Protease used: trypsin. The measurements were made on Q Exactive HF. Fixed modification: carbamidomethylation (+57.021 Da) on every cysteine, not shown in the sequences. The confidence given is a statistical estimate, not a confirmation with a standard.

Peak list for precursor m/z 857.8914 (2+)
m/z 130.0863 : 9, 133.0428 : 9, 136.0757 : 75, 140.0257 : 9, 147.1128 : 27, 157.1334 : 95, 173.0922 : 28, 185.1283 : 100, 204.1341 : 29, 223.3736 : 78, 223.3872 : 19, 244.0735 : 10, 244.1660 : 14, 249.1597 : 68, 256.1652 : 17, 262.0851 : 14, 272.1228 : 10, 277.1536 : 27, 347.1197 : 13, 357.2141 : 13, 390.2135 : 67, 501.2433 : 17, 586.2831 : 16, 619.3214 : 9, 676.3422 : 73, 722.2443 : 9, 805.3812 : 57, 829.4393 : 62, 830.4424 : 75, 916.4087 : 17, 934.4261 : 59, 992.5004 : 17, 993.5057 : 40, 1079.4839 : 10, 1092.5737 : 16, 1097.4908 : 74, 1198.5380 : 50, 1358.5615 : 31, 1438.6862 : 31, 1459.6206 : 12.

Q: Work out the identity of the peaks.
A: 147.11 -> y1, 204.13 -> y2, 390.21 -> y3, 619.32 -> y5, 676.34 -> y6, 805.38 -> y7, 934.43 -> y8, 1097.49 -> y9, 1198.54 -> y10, 1358.56 -> y11, 1459.62 -> y12, 185.13 -> b2, 256.17 -> b3, 357.21 -> b4, 130.09 -> y1-NH3, 501.24 -> y4-NH3, 916.41 -> y8-H2O, 1079.48 -> y9-H2O, 157.13 -> a2, 173.09 -> internal AT, 244.07 -> internal TC-H2O, 262.09 -> internal TC, 133.04 -> imm(C(cam)), 136.08 -> imm(Y)

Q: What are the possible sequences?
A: ALATCTYEEGTQWGK
Confidence in the match: firm, 99%